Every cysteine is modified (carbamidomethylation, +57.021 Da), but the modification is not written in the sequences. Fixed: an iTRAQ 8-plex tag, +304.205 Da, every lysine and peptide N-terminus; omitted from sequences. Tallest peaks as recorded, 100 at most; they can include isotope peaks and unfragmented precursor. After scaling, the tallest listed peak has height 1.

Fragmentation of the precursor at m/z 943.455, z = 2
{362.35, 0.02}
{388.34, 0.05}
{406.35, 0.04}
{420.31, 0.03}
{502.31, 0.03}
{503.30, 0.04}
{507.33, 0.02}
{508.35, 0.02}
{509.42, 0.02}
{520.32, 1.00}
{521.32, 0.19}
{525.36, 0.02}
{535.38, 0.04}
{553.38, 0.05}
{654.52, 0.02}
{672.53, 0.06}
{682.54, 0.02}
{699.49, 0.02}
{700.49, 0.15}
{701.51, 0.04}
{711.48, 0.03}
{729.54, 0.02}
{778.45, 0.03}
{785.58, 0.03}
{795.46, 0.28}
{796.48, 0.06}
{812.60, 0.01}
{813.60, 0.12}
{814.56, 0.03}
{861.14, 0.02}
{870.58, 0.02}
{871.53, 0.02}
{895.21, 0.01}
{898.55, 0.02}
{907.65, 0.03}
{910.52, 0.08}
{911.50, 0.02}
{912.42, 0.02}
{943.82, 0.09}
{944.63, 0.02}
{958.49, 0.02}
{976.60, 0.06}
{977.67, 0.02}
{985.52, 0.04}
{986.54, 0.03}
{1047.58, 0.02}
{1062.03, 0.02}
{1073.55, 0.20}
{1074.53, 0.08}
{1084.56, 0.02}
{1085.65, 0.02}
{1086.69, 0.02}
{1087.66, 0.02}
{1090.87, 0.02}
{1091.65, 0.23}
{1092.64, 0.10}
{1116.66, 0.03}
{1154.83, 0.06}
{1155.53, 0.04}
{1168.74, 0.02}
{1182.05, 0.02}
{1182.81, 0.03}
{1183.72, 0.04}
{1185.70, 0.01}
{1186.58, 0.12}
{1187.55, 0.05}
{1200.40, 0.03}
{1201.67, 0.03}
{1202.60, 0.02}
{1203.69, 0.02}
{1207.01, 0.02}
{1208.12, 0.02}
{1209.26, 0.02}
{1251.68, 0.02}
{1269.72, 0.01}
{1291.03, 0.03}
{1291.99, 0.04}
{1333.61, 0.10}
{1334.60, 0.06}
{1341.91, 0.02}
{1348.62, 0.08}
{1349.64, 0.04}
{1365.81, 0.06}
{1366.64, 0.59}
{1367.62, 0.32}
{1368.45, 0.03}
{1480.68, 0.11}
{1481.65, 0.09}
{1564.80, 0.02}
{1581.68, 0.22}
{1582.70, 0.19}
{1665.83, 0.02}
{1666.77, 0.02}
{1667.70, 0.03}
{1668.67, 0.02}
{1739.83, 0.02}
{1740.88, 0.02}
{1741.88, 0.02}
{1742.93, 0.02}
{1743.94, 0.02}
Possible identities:
1. TFFIYDCDPFTR - 99%
Chemical formula: C81[13C]7H124N19[15N]O24S
Share of listed intensity explained: 70%
Measured neutral mass: 1884.895 Da
Residues the ladder does not order: P9-R12
Interpreted peaks: 520.32 is y4; 910.52 is y7; 1073.55 is y8; 1186.58 is y9; 1333.61 is y10; 1480.68 is y11; 406.35 is b1; 553.38 is b2; 700.49 is b3; 813.60 is b4; 976.60 is b5; 1091.65 is b6; 1251.68 is b7; 1366.64 is b8; 502.31 is y4-18; 503.30 is y4-17; 778.45 is y6-17; 535.38 is b2-18; 682.54 is b3-18; 1348.62 is b8-18; 672.53 is a3; 785.58 is a4; 795.46 is y6 or b4-18; 521.32 is y4 13C; 701.51 is b3 13C; 814.56 is b4 13C; 911.50 is y7 13C; 977.67 is b5 13C; 1074.53 is y8 13C; 1092.64 is b6 13C; 1187.55 is y9 13C; 1334.60 is y10 13C; 1349.64 is b8-18 13C; 1367.62 is b8 13C; 1481.65 is y11 13C

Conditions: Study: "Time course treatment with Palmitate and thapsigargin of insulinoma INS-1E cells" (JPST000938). Sample: Rattus rattus. Sample details: material: INS-1E insulinoma cells; strain: INS-1E. Digestion: trypsin. The peptide ions were fragmented by CID; the mass spectrometer was LTQ Orbitrap Velos. The fragment scans are low resolution (about ±0.5 m/z).